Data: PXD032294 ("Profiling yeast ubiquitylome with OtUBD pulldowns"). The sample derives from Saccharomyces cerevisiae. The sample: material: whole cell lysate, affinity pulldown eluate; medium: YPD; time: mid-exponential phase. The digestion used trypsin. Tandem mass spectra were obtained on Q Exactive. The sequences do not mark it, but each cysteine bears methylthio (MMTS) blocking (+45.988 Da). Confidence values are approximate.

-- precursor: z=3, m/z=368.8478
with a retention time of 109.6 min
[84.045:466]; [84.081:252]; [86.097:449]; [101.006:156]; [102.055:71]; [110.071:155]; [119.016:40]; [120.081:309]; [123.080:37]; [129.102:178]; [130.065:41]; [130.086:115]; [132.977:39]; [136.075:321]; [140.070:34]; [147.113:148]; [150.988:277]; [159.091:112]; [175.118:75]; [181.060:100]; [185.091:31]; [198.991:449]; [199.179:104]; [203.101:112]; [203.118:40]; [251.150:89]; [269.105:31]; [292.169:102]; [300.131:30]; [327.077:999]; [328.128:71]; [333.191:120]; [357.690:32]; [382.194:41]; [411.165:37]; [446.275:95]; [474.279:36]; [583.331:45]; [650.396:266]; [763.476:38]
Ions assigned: 84.045 imm E-H2O | 84.081 imm K-NH3 | 86.097 imm L/I | 102.055 a(1) | 110.071 imm H | 120.081 imm F | 129.102 y(1)-H2O | 130.086 y(1)-NH3 | 147.113 y(1) | 159.091 imm W | 292.169 y(4)++ | 333.191 y(2) | 357.690 y(5)++ | 446.275 y(3) | 583.331 y(4)
Possible identities:
1) ENFMHLWK, probability 0.99
Calculated monoisotopic mass: 1103.5222 Da
Precursor error: -0.6 ppm
Backbone bonds with an ion: 5 of 7
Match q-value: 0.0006
Source protein: GPI ethanolamine phosphate transferase 2 (LAS21, P40367)
Location: 359-366
Protein's organism: Saccharomyces cerevisiae
Residues the ladder does not order: E1-F3